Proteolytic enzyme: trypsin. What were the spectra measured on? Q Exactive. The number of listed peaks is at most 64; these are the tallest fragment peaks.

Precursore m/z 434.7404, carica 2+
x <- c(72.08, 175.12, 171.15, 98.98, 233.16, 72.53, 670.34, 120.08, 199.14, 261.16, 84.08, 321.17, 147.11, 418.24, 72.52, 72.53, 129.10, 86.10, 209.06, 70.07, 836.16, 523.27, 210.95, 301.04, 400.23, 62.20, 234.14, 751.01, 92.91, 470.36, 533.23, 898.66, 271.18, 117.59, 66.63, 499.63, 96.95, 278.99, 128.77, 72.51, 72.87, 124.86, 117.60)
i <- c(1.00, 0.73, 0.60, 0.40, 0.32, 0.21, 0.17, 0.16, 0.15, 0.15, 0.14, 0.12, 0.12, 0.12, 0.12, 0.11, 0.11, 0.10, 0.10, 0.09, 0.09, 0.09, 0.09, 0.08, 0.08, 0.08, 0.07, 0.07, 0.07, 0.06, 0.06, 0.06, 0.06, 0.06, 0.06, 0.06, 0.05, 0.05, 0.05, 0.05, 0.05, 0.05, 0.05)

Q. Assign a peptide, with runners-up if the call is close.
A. VVFTTSSK
Match confidence: confident
Other candidates: n/a

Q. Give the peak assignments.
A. immonium V (72.08), immonium K-17 (84.08), immonium F (120.08), y1-18 (129.10), y1 (147.11), a2 (171.15), b2 (199.14), y2 (234.14), y3 (321.17), y5 (523.27), y6 (670.34)

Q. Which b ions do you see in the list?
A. b2.